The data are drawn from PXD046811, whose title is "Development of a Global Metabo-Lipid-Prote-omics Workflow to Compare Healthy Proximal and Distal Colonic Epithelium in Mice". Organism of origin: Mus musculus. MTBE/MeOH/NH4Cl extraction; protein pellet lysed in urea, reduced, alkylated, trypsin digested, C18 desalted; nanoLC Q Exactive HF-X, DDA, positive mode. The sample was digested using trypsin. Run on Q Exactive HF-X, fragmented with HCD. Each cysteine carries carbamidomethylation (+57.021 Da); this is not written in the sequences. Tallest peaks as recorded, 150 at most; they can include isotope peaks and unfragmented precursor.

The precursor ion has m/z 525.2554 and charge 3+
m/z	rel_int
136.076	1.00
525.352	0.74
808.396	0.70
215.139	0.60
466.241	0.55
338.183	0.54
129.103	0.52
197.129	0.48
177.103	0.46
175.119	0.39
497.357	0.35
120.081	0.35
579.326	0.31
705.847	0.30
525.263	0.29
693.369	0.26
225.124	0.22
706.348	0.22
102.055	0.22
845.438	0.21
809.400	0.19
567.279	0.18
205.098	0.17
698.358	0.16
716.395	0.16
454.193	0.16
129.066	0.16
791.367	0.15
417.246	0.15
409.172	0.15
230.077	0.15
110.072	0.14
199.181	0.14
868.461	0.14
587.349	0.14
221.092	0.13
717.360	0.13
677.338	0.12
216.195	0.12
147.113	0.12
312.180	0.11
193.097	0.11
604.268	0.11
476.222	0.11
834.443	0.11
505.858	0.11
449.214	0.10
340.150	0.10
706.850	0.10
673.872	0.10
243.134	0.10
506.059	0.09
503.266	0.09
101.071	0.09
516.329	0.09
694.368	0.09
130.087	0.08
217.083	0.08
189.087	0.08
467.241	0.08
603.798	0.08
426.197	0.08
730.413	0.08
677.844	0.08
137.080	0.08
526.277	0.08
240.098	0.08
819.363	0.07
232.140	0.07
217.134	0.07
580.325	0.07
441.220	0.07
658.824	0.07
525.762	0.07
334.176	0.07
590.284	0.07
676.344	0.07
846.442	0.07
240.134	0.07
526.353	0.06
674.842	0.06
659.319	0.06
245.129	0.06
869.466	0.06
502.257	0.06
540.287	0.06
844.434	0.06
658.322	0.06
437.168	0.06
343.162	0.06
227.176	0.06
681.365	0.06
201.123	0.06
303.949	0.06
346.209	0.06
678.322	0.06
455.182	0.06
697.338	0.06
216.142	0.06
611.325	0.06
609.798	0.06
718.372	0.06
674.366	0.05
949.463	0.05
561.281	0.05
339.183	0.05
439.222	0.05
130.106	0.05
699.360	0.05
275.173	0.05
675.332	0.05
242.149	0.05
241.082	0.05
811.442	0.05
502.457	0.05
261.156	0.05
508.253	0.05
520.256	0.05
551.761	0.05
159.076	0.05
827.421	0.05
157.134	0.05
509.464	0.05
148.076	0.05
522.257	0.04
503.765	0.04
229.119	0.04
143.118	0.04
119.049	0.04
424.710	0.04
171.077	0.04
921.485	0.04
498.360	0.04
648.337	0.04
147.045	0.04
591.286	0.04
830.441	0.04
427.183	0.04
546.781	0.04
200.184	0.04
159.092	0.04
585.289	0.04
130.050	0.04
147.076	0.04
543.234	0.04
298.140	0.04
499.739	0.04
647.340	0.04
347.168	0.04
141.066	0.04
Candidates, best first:
#1 YGFNSHGLSAVEHR	confident, 99%
Backbone bonds with an ion: 13 of 13 | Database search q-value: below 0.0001 | Taxon: Mus musculus | Measured neutral mass: 1572.744 Da | Residues whose order the peaks leave open: none
Fragment annotation: 175.119 is y1+, 312.180 is y2+, 441.220 is y3+, 540.287 is y4+, 611.325 is y5+, 698.358 is y6+, 811.442 is y7+, 868.461 is y8+, 503.266 is y9++, 546.781 is y10++, 603.798 is y11++, 677.338 is y12++, 705.847 is y13++, 221.092 is b2+, 567.279 is b11++, 697.338 is y13-NH3++, 193.097 is a2+, 102.055 is E immonium, 110.072 is H immonium, 120.081 is F immonium, 136.076 is Y immonium, 137.080 is Y immonium isotope, 503.765 is y9++ isotope, 677.844 is y12++ isotope, 699.360 is y6+ isotope, 706.348 is y13++ isotope, 706.850 is y13++ 2nd isotope, 869.466 is y8+ isotope
Likely interfering peptide: GFEEAVAAGAK/2 at m/z 525.27, with 147.113 is y1+, 205.098 is b2+, 275.173 is y3+, 346.209 is y4+, 417.246 is y5+, 587.349 is y7+, 716.395 is y8+, 845.438 is y9+